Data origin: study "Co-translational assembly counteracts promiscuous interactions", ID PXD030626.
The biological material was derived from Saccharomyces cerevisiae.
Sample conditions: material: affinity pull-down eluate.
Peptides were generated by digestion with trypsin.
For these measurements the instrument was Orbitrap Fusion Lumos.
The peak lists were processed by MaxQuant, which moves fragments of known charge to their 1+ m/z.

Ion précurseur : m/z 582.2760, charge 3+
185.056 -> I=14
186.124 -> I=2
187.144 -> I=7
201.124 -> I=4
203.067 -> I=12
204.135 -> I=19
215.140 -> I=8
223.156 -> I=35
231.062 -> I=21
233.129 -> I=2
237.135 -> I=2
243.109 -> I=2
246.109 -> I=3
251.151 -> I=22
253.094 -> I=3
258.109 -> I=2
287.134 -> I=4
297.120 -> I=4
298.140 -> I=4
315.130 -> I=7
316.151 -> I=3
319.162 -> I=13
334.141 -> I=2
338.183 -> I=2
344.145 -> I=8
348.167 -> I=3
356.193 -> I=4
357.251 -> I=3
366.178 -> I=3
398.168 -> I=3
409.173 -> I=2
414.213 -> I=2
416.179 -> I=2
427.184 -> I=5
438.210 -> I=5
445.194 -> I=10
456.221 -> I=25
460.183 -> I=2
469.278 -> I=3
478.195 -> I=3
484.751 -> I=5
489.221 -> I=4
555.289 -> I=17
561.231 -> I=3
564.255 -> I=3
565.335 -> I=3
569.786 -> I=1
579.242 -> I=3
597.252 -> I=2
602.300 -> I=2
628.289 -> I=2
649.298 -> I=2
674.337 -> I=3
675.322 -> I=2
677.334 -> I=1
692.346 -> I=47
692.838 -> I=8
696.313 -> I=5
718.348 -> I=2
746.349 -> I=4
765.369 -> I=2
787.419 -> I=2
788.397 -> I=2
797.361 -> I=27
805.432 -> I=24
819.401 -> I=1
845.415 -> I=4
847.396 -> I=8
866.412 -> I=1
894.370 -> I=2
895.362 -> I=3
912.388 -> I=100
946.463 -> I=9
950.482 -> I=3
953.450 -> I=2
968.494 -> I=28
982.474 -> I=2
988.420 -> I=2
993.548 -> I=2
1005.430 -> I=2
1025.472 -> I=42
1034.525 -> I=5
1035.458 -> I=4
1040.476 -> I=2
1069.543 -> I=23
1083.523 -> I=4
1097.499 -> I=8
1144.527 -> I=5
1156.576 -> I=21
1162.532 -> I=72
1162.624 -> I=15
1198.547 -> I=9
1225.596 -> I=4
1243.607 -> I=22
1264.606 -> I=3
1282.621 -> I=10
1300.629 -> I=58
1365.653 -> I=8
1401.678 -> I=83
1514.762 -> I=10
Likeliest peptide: DDITGSSTYIHVHDGK (very strong)
Modifications: none; Chemical formula: C74H113N21O28; Error: -0.1 ppm; Explained intensity: 56%; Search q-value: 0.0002; Protein match: Ribosome biogenesis protein NSA1 (NSA1, P53136); Organism: Saccharomyces cerevisiae; Precursor neutral mass: 1743.806 Da
What each peak is: {"y13": 1401.678, "y12": 1300.629, "y6": 692.346, "int(IH-CO)": 223.156, "y8": 968.494, "y4": 456.221, "y7": 805.432, "y9": 1069.543, "int(IH)": 251.151, "y11": 1243.607, "b2": 231.062, "y10": 1156.576, "y2": 204.135, "y5": 555.289, "y3": 319.162, "a2": 203.067, "y12-H2O": 1282.621, "y14": 1514.762, "b4": 445.194, "int(IT)": 215.140, "b3": 344.145, "int(IT-CO)": 187.144, "y4-H2O": 438.210, "y8²⁺": 484.751, "b4-H2O": 427.184, "y11-H2O": 1225.596, "int(HVHD)": 489.221, "b10-H2O": 1035.458, "a3": 316.151, "y6-H2O": 674.337, "int(TGS)": 246.109, "y8-H2O": 950.482, "int(HD)": 253.094, "y2-H2O": 186.124, "y7-H2O": 787.419, "int(HV)": 237.135, "int(YIH)": 414.213, "y6-NH3": 675.322, "y10-H2O²⁺": 569.786}